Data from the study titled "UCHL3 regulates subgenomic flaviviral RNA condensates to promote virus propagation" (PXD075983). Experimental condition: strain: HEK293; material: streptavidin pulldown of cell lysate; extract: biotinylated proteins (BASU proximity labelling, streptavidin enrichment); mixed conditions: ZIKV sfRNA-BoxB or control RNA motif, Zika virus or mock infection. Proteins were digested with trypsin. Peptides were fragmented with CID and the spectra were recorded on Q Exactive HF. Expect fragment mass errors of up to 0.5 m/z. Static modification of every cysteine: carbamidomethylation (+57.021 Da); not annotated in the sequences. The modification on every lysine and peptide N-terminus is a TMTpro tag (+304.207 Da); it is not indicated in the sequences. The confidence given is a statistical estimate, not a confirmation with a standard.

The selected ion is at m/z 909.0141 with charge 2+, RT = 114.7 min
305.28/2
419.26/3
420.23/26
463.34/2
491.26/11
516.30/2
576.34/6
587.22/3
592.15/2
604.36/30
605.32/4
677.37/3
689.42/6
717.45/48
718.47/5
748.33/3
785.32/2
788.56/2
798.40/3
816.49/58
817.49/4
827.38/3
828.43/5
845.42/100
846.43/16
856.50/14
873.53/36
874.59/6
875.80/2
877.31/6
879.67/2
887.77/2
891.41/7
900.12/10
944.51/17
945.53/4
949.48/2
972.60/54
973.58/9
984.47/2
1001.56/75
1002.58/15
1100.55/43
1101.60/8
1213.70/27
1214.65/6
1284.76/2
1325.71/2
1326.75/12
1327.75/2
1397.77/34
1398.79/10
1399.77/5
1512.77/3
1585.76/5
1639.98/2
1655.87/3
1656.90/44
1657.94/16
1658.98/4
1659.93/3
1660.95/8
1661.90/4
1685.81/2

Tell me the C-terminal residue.
R = arginine.

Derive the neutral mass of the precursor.
The neutral mass is 1816.014 Da, from (m/z − 1.00728) × 2.

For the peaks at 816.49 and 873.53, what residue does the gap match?
A gap of 57.04 fits glycine (G), residue mass 57.02.

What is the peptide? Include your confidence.
DALLVGVPAGSNPFR, 99%

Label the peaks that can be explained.
y(8) = 845.42 | y(10) = 1001.56 | b(5) = 816.49 | b(7) = 972.60 | b(4) = 717.45 | y(11) = 1100.55 | b(6) = 873.53 | y(14) = 1397.77 | b(3) = 604.36 | y(12) = 1213.70 | b(1) = 420.23 | y(9) = 944.51 | y(8) isotope = 846.43 | y(10) isotope = 1002.58 | b(6)-NH3 = 856.50 | y(13) = 1326.75 | b(2) = 491.26 | precursor-H2O²⁺ = 900.12 | b(7) isotope = 973.58 | y(11) isotope = 1101.60 | a(4) = 689.42 | b(6) isotope = 874.59 | a(3) = 576.34 | y(12) isotope = 1214.65 | y(8)-NH3 = 828.43 | b(4) isotope = 718.47 | b(3) isotope = 605.32 | b(5) isotope = 817.49 | y(9) isotope = 945.53 | y(3) = 419.26 | y(8)-H2O = 827.38 | y(6) = 677.37 | b(5)-H2O = 798.40 | y(7) = 748.33 | a(5) = 788.56 | y(13) isotope = 1327.75 | y(10)-NH3 = 984.47 | y(4)-NH3 = 516.30 | a(2) = 463.34 | b(11) = 1284.76

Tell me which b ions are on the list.
b1, b2, b3, b4, b5, b6, b7 and b11.

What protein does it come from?
Guanine nucleotide-binding protein G(I)/G(S)/G(O) subunit gamma-10 (GNG10, P50151), residues 46 to 60.

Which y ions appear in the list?
y3, y6, y7, y8, y9, y10, y11, y12, y13 and y14.

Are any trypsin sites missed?
Missed sites: 0.